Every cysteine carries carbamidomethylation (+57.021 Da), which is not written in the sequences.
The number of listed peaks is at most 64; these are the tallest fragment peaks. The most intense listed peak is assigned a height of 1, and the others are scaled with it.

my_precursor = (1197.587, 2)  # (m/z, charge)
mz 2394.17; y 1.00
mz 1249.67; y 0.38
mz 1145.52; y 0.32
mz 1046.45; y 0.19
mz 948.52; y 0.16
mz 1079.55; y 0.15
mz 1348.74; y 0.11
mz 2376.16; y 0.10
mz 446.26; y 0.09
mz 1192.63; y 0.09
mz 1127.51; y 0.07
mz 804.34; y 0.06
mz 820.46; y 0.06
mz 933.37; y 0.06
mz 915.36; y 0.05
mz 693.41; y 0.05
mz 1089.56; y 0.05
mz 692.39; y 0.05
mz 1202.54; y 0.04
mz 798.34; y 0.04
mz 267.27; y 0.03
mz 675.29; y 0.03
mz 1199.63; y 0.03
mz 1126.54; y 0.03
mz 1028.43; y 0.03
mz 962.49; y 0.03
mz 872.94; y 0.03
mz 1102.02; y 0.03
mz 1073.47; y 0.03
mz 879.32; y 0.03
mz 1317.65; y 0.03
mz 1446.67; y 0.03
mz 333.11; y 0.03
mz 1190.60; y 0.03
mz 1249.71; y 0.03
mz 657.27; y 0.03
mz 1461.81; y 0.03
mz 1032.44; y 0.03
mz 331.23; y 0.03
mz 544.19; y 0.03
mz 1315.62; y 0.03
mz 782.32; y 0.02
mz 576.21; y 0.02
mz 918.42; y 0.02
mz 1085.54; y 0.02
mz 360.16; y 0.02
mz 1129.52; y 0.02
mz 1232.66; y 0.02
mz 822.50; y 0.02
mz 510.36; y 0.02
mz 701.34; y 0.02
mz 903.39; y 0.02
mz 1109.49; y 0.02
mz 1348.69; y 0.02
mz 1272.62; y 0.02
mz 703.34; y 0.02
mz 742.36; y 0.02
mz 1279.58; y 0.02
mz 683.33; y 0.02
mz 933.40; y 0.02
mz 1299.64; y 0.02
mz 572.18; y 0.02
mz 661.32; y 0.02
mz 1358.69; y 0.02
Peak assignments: 331.23 y3 +LAK; 446.26 y4 +D; 692.39 y6 +FV; 820.46 y7 +Q; 948.52 y8 +Q; 1079.55 y9 +M; 1192.63 y10 +L; 1249.67 y11 +G; 1348.74 y12 +V; 1461.81 y13 +L; 1089.56 y19^2+; 675.29 b6; 804.34 b7 +E; 933.37 b8 +E; 1046.45 b9 +L; 1145.52 b10 +V; 1202.54 b11 +G; 1315.62 b12 +L; 1446.67 b13 +M; 657.27 b6-18; 915.36 b8-18; 1028.43 b9-18; 1127.51 b10-18; 2394.17 prec
Suggested sequence: SEDITEEELVGLMQQFVDLAK (confidence 99%)
Modifications: none | Calculated monoisotopic mass: 2393.1672 Da | Intensity explained: 74% | Bonds covered: 13 of 20 | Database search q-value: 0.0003 | Protein match: carbonyl reductase (NADPH) (cbr1, A0A8C9YDL9) | Residues: 158-178

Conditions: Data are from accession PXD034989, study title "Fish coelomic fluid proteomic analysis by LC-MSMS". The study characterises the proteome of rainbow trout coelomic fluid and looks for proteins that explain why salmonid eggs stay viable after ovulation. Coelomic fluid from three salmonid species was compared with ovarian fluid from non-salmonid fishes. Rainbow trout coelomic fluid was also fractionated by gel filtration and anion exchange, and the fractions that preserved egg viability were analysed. Cleaved with trypsin. The instrument used was timsTOF Pro.